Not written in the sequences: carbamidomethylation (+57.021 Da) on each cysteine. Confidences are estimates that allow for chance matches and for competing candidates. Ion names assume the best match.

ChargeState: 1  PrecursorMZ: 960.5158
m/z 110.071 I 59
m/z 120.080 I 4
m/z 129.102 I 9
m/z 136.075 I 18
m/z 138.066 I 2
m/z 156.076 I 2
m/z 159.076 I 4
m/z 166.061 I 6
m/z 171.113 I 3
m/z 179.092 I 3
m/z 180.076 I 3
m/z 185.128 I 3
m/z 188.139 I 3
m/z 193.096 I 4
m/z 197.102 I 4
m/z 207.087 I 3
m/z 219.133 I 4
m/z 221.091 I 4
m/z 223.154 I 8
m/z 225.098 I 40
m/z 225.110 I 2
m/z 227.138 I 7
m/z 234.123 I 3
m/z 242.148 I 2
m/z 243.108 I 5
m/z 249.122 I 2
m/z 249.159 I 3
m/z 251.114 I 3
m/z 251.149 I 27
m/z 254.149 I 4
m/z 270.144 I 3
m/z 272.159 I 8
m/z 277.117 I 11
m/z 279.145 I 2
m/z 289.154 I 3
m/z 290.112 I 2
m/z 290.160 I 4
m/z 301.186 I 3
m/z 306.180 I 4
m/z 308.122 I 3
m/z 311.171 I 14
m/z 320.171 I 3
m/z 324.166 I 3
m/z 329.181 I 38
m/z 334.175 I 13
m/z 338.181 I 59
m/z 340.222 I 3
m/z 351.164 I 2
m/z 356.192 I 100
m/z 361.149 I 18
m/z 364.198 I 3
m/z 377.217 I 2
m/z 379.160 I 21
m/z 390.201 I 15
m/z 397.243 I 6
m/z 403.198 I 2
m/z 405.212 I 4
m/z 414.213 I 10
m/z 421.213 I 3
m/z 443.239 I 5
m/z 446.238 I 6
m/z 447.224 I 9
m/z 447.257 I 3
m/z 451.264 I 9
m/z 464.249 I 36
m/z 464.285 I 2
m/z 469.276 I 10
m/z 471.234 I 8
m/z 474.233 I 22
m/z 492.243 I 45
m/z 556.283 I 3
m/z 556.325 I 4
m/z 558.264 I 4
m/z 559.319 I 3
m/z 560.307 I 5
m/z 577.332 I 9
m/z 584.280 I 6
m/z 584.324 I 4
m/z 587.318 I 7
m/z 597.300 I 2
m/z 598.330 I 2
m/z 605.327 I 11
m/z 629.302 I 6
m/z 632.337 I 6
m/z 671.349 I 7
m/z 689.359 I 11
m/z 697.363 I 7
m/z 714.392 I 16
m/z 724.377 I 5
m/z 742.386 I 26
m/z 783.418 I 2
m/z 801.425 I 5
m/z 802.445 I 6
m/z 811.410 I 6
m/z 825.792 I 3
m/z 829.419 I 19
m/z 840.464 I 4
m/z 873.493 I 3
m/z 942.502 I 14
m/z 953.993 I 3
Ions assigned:
y2 +SL	219.13
y3 +H	356.19
y4 +L	469.28
y5 +Y	632.34
y6 +G	689.36
y7 +L	802.45
b2 +SA	159.08
b3 +L	272.16
b4 +G	329.18
b5 +Y	492.24
b6 +L	605.33
b7 +H	742.39
b8 +S	829.42
y3-H2O	338.18
y4-H2O	451.26
y6-H2O	671.35
b4-H2O	311.17
b5-H2O	474.23
b6-H2O	587.32
b7-H2O	724.38
b8-H2O	811.41
a4	301.19
a5	464.25
a6	577.33
a7	714.39
a8	801.43
precursor-H2O	942.50
internal LG	171.11
internal AL	185.13
internal GY-CO	193.10
internal HS-CO	197.10
internal HS-H2O	207.09
internal GY	221.09
internal LH-CO	223.15
internal HS	225.10
internal ALG	242.15
internal LH	251.15
internal LGY	334.18
internal ALGY	405.21
internal YLH	414.21
internal LGYL	447.26
internal GYLH	471.23
imm(H)	110.07
imm(Y)	136.08
ID: SALGYLHSL, 0.45 / SALGYLHSI, 0.45
Measured neutral mass: 959.509 Da

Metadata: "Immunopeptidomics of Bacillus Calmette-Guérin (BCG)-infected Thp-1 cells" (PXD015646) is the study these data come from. Sample conditions: organism: Homo sapiens infected with Mycobacterium bovis BCG; strain: THP-1; material: macrophage-like cells (PMA-differentiated); treatment: infection with BCG-GFP; extract: HLA class I-bound peptides (W6/32 immunoprecipitation); fraction: pooled even HPLC fractions. Undigested sample; no protease applied. MS used: Orbitrap Fusion Lumos.